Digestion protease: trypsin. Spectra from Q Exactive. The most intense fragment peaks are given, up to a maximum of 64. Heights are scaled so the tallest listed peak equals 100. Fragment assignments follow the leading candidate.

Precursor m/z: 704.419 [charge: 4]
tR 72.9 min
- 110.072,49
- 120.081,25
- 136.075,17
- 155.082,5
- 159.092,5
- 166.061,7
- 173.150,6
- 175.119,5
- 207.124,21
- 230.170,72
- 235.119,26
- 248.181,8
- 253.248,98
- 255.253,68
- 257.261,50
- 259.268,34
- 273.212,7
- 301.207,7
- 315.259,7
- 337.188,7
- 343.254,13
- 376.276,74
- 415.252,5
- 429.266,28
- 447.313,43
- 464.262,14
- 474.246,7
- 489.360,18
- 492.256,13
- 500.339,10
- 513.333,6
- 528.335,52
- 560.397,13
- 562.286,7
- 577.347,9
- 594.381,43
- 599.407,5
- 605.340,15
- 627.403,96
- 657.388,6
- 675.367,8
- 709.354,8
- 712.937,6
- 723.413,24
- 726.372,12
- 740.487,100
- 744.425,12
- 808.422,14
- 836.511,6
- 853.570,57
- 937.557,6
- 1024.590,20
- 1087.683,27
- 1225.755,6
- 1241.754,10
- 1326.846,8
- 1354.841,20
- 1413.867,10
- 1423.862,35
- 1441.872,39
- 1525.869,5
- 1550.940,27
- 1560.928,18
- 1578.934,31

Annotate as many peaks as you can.
376.276 y1, 447.313 y2, 594.381 y3, 836.511 y5, 937.557 y6, 1024.590 y7, 301.207 b1, 429.266 b2, 528.335 b3, 627.403 b4, 740.487 b5, 853.570 b6, 1087.683 b8, 1241.754 b10, 1354.841 b11, 1441.872 b12, 1578.934 b13, 1423.862 b12-H2O, 1560.928 b13-H2O, 273.212 a1, 500.339 a3, 599.407 a4, 1326.846 a11, 1550.940 a13, 155.082 internal-PG, 207.124 internal-PH-CO, 235.119 internal-PH, 492.256 internal-PGLSH, 605.340 internal-PGLSHL, 110.072 imm(H), 120.081 imm(F), 230.170 intact tag

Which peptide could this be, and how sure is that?
[TMT6plex]-AQVVIIPHPGLSHLVSTLEFAK[TMT6plex]
Posterior probability: 0.99
Also possible: none